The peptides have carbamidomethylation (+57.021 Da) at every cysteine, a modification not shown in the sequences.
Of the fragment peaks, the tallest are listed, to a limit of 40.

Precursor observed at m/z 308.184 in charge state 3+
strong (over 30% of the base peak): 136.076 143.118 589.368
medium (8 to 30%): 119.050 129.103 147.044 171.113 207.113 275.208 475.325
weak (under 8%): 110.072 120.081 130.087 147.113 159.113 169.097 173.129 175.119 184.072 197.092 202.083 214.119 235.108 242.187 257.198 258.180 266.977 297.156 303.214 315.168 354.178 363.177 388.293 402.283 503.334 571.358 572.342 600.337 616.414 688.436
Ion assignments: 147.11 y1; 275.21 y2; 388.29 y3; 475.33 y4; 589.37 y5; 688.44 y6; 235.11 b2; 129.10 y1-H2O; 130.09 y1-NH3; 257.20 y2-H2O; 258.18 y2-NH3; 571.36 y5-H2O; 572.34 y5-NH3; 207.11 a2; 143.12 int AV-CO; 171.11 int AV; 184.07 int NS-H2O; 202.08 int NS; 214.12 int VN; 242.19 int IK; 297.16 int NSI-H2O; 315.17 int NSI; 136.08 Y immonium
Putative IDs:
1. YAVNSIKK (confident, 99%)
Modified residues: none | Chemical formula: C42H71N11O12 | Calculated monoisotopic mass: 921.5284 Da | Backbone bonds with an ion: 6 of 7 | Neutral mass: 921.530 Da

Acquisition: Organism: Homo sapiens. Sample conditions: strain: HEK293T; material: cells; method: Q Exactive, data-dependent MS/MS. Proteolysis was carried out with trypsin. Frag. method: HCD.